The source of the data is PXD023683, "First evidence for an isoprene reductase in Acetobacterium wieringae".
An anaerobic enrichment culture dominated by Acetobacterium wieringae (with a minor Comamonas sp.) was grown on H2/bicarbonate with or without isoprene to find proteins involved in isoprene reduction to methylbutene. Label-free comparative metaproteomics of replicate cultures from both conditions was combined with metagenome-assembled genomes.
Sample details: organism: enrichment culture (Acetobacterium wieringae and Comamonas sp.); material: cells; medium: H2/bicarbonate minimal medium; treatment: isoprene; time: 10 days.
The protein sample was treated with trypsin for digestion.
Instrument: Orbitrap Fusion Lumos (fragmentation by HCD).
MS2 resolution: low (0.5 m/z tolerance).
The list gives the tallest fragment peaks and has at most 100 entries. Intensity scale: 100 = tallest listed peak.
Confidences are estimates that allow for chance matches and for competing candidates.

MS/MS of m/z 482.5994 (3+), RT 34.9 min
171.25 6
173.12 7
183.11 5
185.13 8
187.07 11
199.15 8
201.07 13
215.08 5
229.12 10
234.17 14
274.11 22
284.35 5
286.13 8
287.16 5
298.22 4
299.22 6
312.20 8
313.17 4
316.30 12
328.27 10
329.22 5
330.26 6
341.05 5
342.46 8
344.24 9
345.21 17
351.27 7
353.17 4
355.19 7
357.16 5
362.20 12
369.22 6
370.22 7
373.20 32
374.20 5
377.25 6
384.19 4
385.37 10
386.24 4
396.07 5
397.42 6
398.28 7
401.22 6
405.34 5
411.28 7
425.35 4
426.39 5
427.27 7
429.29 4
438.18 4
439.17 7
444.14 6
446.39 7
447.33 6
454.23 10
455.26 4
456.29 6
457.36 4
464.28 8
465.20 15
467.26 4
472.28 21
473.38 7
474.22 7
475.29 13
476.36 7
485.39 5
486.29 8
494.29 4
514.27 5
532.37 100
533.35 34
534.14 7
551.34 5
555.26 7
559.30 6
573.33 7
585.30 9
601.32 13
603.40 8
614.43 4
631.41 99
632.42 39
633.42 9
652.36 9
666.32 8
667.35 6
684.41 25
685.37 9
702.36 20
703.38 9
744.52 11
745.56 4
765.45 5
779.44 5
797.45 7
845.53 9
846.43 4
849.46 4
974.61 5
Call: SGEVVETIVGLQSK - confident
Monoisotopic mass: 1444.7773 Da | Bonds covered: 10 of 13 | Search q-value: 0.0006
Fragment matches:
y2 234.17
y3 362.20
y4 475.29
y5 532.37
y6 631.41
y6(2+) 316.30
y7 744.52
y8 845.53
y9 974.61
b3 274.11
b4 373.20
b4(2+) 187.07
b5 472.28
b6 601.32
b7 702.36
y3-H2O 344.24
b4-H2O 355.19
b5-H2O 454.23
y3-NH3 or a4 345.21
b4 13C 374.20
b5 13C 473.38
y5 13C 533.35
y6 13C 632.42
b7 13C 703.38
y7 13C 745.56
y8 13C 846.43